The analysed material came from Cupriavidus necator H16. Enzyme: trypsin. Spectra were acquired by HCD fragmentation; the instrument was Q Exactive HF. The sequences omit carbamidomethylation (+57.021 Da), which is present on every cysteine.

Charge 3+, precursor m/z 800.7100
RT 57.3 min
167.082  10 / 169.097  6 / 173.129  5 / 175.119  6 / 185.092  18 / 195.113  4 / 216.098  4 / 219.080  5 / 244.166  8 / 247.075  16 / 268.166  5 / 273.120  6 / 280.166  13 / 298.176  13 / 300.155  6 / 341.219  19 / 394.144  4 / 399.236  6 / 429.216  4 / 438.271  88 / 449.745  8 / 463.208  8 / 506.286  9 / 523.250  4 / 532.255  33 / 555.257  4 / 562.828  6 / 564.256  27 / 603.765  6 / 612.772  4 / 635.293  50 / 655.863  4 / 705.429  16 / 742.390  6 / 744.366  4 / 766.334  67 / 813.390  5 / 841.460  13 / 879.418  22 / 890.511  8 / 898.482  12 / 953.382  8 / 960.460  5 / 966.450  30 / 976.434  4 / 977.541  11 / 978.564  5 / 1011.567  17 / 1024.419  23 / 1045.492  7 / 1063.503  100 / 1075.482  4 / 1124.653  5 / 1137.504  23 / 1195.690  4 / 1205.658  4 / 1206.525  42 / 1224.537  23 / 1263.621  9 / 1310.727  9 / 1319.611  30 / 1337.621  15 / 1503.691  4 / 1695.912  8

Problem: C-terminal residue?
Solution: Arginine (R)

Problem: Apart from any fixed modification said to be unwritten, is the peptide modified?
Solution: No, none to report.

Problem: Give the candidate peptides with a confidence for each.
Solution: MDFSFTSHAISIPSIMATCQR, 0.99

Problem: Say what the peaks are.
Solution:
| m/z | ion |
|---|---|
| 175.119 | y1 |
| 463.208 | y3 |
| 564.256 | y4 |
| 635.293 | y5 |
| 766.334 | y6 |
| 879.418 | y7 |
| 966.450 | y8 |
| 1063.503 | y9 |
| 532.255 | y9++ |
| 1263.621 | y11 |
| 247.075 | b2 |
| 394.144 | b3 |
| 953.382 | b8 |
| 1024.419 | b9 |
| 1137.504 | b10 |
| 1224.537 | b11 |
| 612.772 | b11++ |
| 1337.621 | b12 |
| 1045.492 | y9-H2O |
| 523.250 | y9-H2O++ |
| 1206.525 | b11-H2O |
| 603.765 | b11-H2O++ |
| 1319.611 | b12-H2O |
| 1503.691 | b14-H2O |
| 219.080 | a2 |
| 167.082 | int. PS-H2O |
| 185.092 | int. PS |
| 280.166 | int. SIP-H2O |
| 298.176 | int. SIP |
| 429.216 | int. PSIM |
Further peaks fit a co-eluting peptide: RELPM(+15.99)VVGLLADLSGQPAVPPPK [z=3] - y2 244.166, y3 341.219, b3 399.236, y4 438.271, y7 705.429, b6 742.390, b7 841.460, y9 890.511, b8 898.482, y10 977.541, b9 1011.567, b10 1124.653, b11 1195.690, y12 1205.658, b16 1695.912